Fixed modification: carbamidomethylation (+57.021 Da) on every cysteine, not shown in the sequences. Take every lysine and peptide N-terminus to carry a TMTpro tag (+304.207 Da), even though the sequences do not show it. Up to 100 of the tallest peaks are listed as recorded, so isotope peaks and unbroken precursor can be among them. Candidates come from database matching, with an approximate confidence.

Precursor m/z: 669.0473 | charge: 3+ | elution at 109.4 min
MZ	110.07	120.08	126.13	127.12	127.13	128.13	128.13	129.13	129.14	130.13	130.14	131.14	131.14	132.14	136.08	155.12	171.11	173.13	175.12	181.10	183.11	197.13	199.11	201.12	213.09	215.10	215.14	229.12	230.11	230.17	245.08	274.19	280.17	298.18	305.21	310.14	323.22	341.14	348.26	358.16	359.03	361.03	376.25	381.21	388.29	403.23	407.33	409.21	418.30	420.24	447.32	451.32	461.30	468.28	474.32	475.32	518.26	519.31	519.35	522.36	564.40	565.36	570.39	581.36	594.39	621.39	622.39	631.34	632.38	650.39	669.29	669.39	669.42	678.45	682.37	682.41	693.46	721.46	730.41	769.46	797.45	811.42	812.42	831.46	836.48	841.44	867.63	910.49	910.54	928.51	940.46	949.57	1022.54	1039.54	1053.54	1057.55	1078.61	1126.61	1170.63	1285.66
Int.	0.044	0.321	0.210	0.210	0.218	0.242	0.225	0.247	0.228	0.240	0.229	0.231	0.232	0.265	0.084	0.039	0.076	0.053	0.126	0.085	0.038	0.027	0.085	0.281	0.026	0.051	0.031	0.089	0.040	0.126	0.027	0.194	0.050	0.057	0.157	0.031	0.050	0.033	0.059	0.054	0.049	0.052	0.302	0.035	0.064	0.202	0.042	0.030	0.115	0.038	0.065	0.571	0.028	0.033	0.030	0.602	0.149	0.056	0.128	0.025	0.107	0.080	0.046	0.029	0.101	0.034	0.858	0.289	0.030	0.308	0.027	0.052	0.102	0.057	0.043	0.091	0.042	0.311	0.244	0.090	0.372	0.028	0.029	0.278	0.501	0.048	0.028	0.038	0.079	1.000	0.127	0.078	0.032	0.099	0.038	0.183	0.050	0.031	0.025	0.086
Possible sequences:
#1 LTMFLTDSNNIK | 99%
PTMs: only the fixed ones
Chemical formula: C77[13C]14H151N17[15N]4O26S
Monoisotopic mass: 2004.1211 Da
Matched intensity: 43%
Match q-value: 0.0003
From protein: Lysine--tRNA ligase (Kars1, Q99MN1)
Species: Mus musculus
Order taken from the database: T6-D7, S8-N9
Peak identities:
120.08: imm F
126.13: reporter
127.12: reporter
127.13: reporter
128.13: reporter
128.13: reporter
129.13: reporter
129.14: reporter
130.13: reporter
130.14: reporter
131.14: reporter
131.14: reporter
132.14: reporter
305.21: intact tag
418.30: b_1
451.32: y_1
519.35: b_2
564.40: y_2
622.39: a_3
632.38: b_3-H2O
650.39: b_3
678.45: y_3
769.46: a_4
797.45: b_4
910.54: b_5
1126.61: b_7

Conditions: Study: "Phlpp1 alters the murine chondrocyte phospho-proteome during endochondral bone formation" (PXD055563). Sampled organism(s): Mus musculus. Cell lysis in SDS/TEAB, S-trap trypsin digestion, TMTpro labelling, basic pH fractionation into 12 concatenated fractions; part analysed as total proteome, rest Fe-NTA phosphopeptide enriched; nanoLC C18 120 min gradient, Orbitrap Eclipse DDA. The sample: material: chondrocytes; extract: total protein (unenriched); fraction: 10. Proteolysis: trypsin.